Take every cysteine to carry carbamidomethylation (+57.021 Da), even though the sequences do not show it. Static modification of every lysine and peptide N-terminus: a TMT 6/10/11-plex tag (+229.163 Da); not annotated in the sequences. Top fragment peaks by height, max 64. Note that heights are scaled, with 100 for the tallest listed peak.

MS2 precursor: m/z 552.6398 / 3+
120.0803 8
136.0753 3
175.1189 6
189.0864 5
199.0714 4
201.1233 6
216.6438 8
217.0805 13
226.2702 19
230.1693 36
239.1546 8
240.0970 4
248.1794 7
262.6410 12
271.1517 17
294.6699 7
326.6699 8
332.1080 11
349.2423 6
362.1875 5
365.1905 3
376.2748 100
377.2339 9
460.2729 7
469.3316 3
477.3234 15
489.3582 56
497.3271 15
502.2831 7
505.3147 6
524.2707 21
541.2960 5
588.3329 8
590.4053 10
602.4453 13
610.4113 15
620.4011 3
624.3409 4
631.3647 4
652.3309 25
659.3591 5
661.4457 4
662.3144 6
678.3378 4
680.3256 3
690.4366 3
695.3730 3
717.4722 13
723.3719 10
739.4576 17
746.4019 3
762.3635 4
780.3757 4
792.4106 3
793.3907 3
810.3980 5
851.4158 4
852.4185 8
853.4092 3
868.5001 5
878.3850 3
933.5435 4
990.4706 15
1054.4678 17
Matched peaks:
120.0803	imm F
189.0864	int SE-28
199.0714	int SE-18
217.0805	int SE
230.1693	whole tag
332.1080	int SED
349.2423	a1
376.2748	y1
377.2339	b1
460.2729	b2-64
489.3582	y2
524.2707	b2
588.3329	b3-64
602.4453	y3
624.3409	a3
652.3309	b3
695.3730	a4
717.4722	y4
723.3719	b4
746.4019	b5-64
810.3980	b5
933.5435	y6
990.4706	b7-64
1054.4678	b7
Candidate sequences:
1. FM(+15.99)QASEDLLK - 0.99
Mods: oxidation on M2
Molecular formula: C68[13C]8H124N14[15N]2O22S
Monoisotopic mass: 1654.9006 Da
Intensity explained: 59%
Backbone bonds with an ion: 9 of 9
Neutral mass: 1654.898 Da
Residues whose order the peaks leave open: none

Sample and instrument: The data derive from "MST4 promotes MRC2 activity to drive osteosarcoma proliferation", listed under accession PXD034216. The biological source of the sample is Homo sapiens. Recorded for this sample: strain: SaOS-2; material: osteosarcoma cells; tmt mix: MST4 overexpression and empty vector control, three replicates each. The digesting enzyme was trypsin. Fragmentation: HCD; instrument: Orbitrap Fusion.